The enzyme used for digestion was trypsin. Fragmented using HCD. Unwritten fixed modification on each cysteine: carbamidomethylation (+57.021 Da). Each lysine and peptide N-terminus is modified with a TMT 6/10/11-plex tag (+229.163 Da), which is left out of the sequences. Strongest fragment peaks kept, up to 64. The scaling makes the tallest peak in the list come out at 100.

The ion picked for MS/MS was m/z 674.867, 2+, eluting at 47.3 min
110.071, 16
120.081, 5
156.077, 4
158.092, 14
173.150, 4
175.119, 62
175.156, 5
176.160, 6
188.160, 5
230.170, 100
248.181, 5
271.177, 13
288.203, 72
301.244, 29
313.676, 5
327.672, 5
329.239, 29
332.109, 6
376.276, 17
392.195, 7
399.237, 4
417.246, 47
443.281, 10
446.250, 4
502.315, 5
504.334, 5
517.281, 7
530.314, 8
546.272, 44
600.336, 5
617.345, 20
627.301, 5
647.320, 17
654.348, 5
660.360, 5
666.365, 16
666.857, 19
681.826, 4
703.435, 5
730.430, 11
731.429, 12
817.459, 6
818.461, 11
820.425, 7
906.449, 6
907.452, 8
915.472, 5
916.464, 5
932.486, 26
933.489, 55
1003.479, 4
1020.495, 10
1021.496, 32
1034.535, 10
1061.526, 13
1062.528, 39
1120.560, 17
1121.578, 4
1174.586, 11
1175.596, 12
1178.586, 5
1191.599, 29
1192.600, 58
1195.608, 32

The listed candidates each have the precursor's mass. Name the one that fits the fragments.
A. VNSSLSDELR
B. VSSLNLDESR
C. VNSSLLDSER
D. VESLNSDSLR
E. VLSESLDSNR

Answer: A
Ion matches (b and y): 13 for A, 4 for B, 8 for C, 5 for D and 3 for E.

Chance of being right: 99%
Marked peaks: 230.17 (intact tag) | 288.20 (y2) | 175.12 (y1) | 417.25 (y3) | 329.24 (b1) | 301.24 (a1) | 932.49 (b7) | 617.35 (b4) | 158.09 (y1-NH3) | 1061.53 (b8) | 271.18 (y2-NH3) | 730.43 (b5) | 443.28 (b2) | 1020.50 (y9) | 530.31 (b3) | 906.45 (y8) | 332.11 (int. SDE) | 817.46 (b6) | 502.32 (a3) | 399.24 (y3-H2O)